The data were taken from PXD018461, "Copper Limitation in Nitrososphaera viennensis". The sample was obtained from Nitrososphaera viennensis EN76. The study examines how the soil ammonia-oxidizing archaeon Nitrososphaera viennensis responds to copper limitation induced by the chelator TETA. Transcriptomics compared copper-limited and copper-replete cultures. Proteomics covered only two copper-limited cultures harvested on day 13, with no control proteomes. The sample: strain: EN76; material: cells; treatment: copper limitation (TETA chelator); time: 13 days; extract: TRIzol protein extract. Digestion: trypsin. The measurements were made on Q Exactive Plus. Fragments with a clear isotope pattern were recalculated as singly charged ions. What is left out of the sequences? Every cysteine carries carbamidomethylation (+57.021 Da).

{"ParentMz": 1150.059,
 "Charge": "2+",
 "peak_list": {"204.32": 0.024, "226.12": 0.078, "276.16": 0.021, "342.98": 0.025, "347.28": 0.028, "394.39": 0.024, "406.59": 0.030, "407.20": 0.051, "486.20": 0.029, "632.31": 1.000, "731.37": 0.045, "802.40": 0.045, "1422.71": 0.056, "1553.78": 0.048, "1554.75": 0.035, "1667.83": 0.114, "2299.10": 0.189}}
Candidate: GFENNALMSYKIEAVPQMEK 90%
Mods: none | Chemical formula: C101H159N25O32S2 | Intensity explained: 81% | Bond coverage: 7 of 19 | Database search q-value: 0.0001 | Observed mass: 2298.103 Da
Fragment assignments: int. PQ (226.12) | y2 (276.16) | y3 (407.20) | int. PQME (486.20) | y5 (632.31) | y6 (731.37) | y7 (802.40) | y12 (1422.71) | y13 (1553.78) | b15 (1667.83)